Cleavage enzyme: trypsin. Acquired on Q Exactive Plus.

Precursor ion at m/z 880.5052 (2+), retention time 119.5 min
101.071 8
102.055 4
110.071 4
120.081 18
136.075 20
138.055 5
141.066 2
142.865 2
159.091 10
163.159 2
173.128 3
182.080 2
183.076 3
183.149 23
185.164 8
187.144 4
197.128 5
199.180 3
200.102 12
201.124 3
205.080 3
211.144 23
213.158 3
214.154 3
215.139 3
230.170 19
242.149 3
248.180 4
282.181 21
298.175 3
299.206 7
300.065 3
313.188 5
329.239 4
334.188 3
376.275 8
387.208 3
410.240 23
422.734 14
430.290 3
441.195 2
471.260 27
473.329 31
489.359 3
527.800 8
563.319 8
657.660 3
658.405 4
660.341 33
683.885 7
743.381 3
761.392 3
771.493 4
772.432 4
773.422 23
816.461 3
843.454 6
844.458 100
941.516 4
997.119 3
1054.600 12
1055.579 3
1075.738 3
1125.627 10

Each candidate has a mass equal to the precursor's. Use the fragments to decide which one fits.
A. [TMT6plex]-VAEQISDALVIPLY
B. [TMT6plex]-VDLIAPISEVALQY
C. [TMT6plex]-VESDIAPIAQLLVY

[TMT6plex]-VESDIAPIAQLLVY, listed as C.

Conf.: near certain
Annotated peaks: 844.46 (b6), 660.34 (b4), 773.42 (b5), 410.24 (internal PIAQ), 282.18 (internal IAP), 136.08 (imm. Y), 230.17 (intact tag), 1054.60 (b8), 1125.63 (b9), 101.07 (imm. Q), 313.19 (internal IAQ), 941.52 (b7), 102.06 (imm. E), 329.24 (b1), 816.46 (a6), 430.29 (a2), 182.08 (y1)